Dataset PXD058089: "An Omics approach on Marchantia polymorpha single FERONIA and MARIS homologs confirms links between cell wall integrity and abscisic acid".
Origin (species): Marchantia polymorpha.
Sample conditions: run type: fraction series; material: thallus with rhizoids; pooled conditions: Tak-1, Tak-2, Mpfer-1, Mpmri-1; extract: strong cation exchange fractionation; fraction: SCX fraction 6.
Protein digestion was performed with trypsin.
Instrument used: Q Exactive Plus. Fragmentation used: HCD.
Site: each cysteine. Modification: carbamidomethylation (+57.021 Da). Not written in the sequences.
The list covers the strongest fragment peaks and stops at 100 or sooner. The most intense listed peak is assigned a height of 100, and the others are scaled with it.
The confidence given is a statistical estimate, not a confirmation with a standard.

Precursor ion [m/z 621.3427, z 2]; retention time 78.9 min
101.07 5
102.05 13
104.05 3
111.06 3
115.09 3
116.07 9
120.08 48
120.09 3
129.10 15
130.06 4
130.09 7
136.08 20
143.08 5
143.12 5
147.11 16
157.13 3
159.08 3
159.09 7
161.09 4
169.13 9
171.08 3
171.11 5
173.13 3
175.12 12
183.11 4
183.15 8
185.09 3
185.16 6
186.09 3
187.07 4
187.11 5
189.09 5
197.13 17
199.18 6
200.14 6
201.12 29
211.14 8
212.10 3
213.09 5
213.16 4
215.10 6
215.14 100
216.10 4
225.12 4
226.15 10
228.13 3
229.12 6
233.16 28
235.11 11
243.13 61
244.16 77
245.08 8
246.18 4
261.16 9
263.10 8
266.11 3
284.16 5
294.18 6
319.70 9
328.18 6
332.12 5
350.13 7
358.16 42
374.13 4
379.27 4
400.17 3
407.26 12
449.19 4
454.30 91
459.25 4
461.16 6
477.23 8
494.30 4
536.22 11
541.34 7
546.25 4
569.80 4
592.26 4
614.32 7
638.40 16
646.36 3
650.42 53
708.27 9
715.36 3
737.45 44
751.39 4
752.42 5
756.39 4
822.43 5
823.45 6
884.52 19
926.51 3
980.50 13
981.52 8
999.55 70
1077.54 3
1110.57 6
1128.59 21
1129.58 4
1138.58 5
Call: IEDFSPVPLPK
Posterior probability: 99%
Formula: C59H92N12O17; Precursor mass error: +0.4 ppm; Intensity explained: 66%; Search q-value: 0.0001; From protein: Gelsolin-like domain-containing protein (Mp_7g09750, A0AAF6BXV9); Location: 23-33; Precursor neutral mass: 1240.671 Da
Peak labels: 102.05 immonium E, 120.08 immonium F, 129.10 y1-H2O, 130.09 y1-NH3, 147.11 y1, 169.13 internal PV-CO, 183.15 internal PL-CO, 185.09 internal SP, 197.13 internal PV, 211.14 internal PL, 215.14 a2, 225.12 b2-H2O, 226.15 y2-H2O, 235.11 internal FS, 243.13 b2, 244.16 y2, 245.08 internal ED, 263.10 internal DF, 284.16 internal SPV, 294.18 internal PVP, 332.12 internal DFS-H2O, 350.13 internal DFS, 358.16 b3, 407.26 internal PVPL, 454.30 y4, 592.26 b5, 650.42 y6, 737.45 y7, 884.52 y8, 980.50 b9-H2O, 999.55 y9, 1128.59 y10